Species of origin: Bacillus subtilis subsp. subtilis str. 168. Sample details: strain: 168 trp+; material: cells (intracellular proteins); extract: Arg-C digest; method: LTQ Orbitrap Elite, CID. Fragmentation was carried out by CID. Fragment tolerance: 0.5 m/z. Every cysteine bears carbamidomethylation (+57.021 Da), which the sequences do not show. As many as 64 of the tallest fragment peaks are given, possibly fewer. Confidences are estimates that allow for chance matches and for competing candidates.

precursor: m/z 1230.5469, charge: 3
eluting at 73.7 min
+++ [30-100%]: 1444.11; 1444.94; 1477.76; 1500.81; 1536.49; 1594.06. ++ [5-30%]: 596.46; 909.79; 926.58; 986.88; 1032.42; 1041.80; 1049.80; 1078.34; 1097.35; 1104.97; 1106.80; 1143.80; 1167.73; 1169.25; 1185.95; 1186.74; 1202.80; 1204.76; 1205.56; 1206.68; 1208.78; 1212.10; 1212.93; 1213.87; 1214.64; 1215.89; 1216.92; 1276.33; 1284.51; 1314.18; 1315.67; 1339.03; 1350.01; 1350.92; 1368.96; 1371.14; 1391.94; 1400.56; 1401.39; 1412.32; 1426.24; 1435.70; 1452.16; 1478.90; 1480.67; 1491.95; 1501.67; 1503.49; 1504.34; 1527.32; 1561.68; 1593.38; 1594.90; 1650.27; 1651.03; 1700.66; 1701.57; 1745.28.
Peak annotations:
596.46,y5
1104.97,y19^2
1284.51,y22^2
1350.01,y23^2
1400.56,y24^2
1444.11,y25^2
1500.81,y26^2
1536.49,y27^2
1594.06,y28^2
1650.27,y29^2
1700.66,y30^2
1049.80,b20^2
1106.80,b21^2
1527.32,y27-H2O^2
1315.67,b24-H2O^2
Leading candidate: N(+0.98)SSTIDALSTMVMEGSM(+15.99)VKVISWYDN(+0.98)ESGYSNR, 45%; or NSSTIDALSTMVM(+15.99)EGSMVKVISWYDN(+0.98)ESGYSNR isolated at M+1, 25%; or N(+0.98)SSTIDALSTMVM(+15.99)EGSMVKVISWYDN(+0.98)ESGYSNR, 20%
From protein: Glyceraldehyde-3-phosphate dehydrogenase 1 (gapA, P09124)
Residues: 290-322
Neutral mass: 3688.619 Da